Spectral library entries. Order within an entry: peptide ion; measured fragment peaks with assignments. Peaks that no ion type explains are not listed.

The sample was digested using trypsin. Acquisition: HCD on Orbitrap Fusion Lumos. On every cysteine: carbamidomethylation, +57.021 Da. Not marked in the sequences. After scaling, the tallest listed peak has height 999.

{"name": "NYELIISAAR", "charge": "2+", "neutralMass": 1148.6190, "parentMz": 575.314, "ions": [[136.075, 173, "imm Y"], [158.091, 16, "y1-NH3"], [159.075, 14, "int(SA)"], [175.118, 109, "y1"], [199.179, 27, "int(LI-CO)"], [215.138, 23, "int(EL-CO)"], [227.174, 23, "int(LI)"], [229.128, 29, "y2-NH3"], [243.133, 37, "int(EL)"], [246.155, 22, "y2"], [250.117, 696, "a2"], [250.644, 25, "y5-NH3^2"], [261.086, 110, "b2-NH3"], [265.117, 27, "int(YE-CO)"], [278.112, 410, "b2"], [293.112, 58, "int(YE)"], [300.165, 14, "y3-NH3"], [317.191, 53, "y3"], [356.216, 22, "int(ELI)"], [387.197, 37, "y4-NH3"], [389.144, 31, "b3-H2O"], [390.128, 96, "b3-NH3"], [404.223, 289, "y4"], [406.195, 52, "int(YEL)"], [407.154, 464, "b3"], [499.296, 17, "y5-H2O"], [500.280, 151, "y5-NH3"], [503.212, 49, "b4-NH3"], [517.307, 686, "y5"], [520.238, 110, "b4"], [630.390, 740, "y6"], [633.321, 22, "b5"], [743.473, 781, "y7"], [854.503, 82, "y8-H2O"], [872.514, 999, "y8"], [1035.576, 23, "y9"]]}
Posterior probability: 0.99

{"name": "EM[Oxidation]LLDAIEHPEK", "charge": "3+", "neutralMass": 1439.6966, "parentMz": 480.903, "ions": [[129.101, 408, "y1-H2O"], [130.086, 212, "y1-NH3"], [147.112, 387, "y1"], [213.086, 133, "b2-CH4SO"], [259.073, 999, "b2-H2O"], [276.153, 120, "y2"], [300.155, 232, "int(LDA)"], [342.200, 176, "int(LLD)"], [372.156, 257, "b3-H2O"], [373.207, 842, "y3"], [390.169, 133, "b3"], [469.731, 135, "y8^2"], [492.253, 173, "y4-H2O"], [510.265, 245, "y4"], [621.299, 208, "y5-H2O"], [639.306, 393, "y5"], [752.387, 225, "y6"], [823.424, 550, "y7"], [938.450, 707, "y8"], [1051.525, 137, "y9"]]}
Posterior probability: 0.99